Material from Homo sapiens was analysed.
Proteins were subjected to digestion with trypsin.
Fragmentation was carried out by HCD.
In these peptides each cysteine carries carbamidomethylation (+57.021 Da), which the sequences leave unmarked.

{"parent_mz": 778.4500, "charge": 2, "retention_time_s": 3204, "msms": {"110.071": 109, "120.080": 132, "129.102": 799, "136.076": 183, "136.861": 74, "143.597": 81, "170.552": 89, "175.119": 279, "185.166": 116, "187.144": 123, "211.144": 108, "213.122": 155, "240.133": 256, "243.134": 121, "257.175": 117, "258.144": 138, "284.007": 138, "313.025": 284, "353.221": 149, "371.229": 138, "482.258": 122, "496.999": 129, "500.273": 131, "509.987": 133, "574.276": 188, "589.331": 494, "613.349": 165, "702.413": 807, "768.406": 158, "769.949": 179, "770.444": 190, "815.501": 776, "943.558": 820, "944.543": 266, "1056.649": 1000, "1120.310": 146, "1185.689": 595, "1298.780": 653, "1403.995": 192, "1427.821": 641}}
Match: KELELQILTEAIR
Reliability: 0.90
Mods: none
Error: -8.1 ppm
Explained intensity: 66%
Bonds covered: 9 of 12
Protein's organism: Homo sapiens
Precursor neutral mass: 1554.885 Da
Explained peaks:
175.119 → y1
240.133 → b2-H2O
243.134 → int EL
258.144 → b2
353.221 → b3-H2O
371.229 → b3
482.258 → b4-H2O
500.273 → b4
589.331 → y5
613.349 → b5
702.413 → y6
769.949 → parent-NH3^2+
815.501 → y7
943.558 → y8
1056.649 → y9
1185.689 → y10
1298.780 → y11
1427.821 → y12